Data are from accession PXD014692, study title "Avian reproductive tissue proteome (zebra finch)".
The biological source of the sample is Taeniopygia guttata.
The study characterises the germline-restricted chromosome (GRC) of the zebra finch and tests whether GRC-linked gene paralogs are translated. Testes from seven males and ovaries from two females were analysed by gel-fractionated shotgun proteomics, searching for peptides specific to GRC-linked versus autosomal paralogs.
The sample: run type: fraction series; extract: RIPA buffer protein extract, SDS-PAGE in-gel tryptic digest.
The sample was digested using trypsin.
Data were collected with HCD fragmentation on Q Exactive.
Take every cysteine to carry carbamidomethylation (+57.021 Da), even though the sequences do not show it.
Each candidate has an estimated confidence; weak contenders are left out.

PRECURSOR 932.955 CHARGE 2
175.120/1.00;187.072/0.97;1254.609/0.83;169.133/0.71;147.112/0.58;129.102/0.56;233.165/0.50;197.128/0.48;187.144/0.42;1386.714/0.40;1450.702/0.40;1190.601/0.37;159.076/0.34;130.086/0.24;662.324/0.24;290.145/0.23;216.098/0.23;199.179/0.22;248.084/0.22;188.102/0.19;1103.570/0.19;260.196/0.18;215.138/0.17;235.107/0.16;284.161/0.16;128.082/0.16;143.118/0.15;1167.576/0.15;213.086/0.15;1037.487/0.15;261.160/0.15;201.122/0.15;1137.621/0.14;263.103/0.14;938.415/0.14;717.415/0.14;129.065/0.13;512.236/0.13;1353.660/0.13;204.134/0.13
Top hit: GEIDPVSGM[Oxidation]VM[Oxidation]NLTELK
Conf.: 99%
Alternatives: none close
Elemental formula: C78H133N19O29S2
Matched intensity: 35%
Stretches of unproven order: G1-E2, I3-P5, G8-M11, N12-E15
Peak assignments:
* 187.07 = b2+
* 1254.61 = y11+
* 147.11 = y1+
* 129.10 = y1-H2O+
* 159.08 = a2+
* 130.09 = y1-NH3+
* 260.20 = y2+
* 284.16 = internal-PVS
* 1167.58 = y10+
* 717.42 = y6+
* 512.24 = b5+